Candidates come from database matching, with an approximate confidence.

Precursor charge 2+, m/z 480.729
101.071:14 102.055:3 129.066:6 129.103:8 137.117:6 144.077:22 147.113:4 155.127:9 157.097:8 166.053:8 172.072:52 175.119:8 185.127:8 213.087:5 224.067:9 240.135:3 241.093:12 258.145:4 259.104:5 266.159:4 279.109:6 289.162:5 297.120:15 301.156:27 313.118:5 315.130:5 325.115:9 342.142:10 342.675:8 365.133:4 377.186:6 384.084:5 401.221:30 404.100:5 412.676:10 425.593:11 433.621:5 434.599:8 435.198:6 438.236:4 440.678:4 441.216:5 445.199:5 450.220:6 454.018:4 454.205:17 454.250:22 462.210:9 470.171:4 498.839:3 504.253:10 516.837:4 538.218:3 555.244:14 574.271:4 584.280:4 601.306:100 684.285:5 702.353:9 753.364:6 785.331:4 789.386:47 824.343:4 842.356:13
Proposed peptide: [+43.0058]-QSTPSQNR - high, 99%
Modified residues: carbamylation on the N-terminus; Matched intensity: 48%; Protein match: Ribosomal RNA processing protein 1 homolog A (RRP1, P56182); Protein positions: 314-321; Species: Homo sapiens; Precursor neutral mass: 959.443 Da
Peak labels:
ion	m/z
y1	175.119
y2	289.162
y4	504.253
y5	601.306
y5^2	301.156
y6	702.353
y7	789.386
b1	172.072
b2	259.104
y5-NH3	584.280
y6-H2O^2	342.675
b2-H2O	241.093
b3-H2O	342.142
a1	144.077
imm(Q)	101.071

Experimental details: Material from Homo sapiens was analysed. Sample details: material: cells; strain: 143B.TK- and its rho0 derivative (mixed); method: SILAC labelling, Q Exactive; silac mix: rho0 cells versus parental 143B.TK- cells. Digestion was done with trypsin. Ions fragmented via HCD.